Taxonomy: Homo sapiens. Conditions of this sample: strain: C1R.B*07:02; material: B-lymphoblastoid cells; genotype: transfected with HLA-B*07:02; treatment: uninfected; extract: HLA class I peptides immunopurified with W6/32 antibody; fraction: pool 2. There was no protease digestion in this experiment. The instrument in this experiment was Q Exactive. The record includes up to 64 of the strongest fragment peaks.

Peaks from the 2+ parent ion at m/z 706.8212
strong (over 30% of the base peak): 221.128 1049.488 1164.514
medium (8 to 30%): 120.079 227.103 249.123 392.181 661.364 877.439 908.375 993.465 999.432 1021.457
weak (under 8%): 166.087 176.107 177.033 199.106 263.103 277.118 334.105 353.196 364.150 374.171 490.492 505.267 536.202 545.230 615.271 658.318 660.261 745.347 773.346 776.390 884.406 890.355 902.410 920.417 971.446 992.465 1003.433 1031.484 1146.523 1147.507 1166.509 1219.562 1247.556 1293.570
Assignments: 166.087 (y1) | 392.181 (y3) | 505.267 (y4) | 661.364 (y5) | 776.390 (y6) | 877.439 (y7) | 992.465 (y8) | 1049.488 (y9) | 1164.514 (y10) | 249.123 (b2) | 364.150 (b3) | 536.202 (b5) | 908.375 (b8) | 1021.457 (b9) | 1247.556 (b11) | 277.118 (y2-H2O) | 374.171 (y3-H2O) | 1031.484 (y9-H2O) | 1293.570 (y11-H2O) | 890.355 (b8-H2O) | 615.271 (b11-H2O²⁺) | 221.128 (a2) | 993.465 (a9) | 1219.562 (a11) | 199.106 (PE-CO internal) | 227.103 (PE internal) | 263.103 (FD internal) | 120.079 (imm(F))
Sequence: TFDGDTDRLPEF
Certainty: confident, 99%
Other contenders: none
Modifications: none
Molecular formula: C62H89N15O23
Monoisotopic mass: 1411.6256 Da
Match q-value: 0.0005
Order not fixed by the main ion series: T1-F2, P10-E11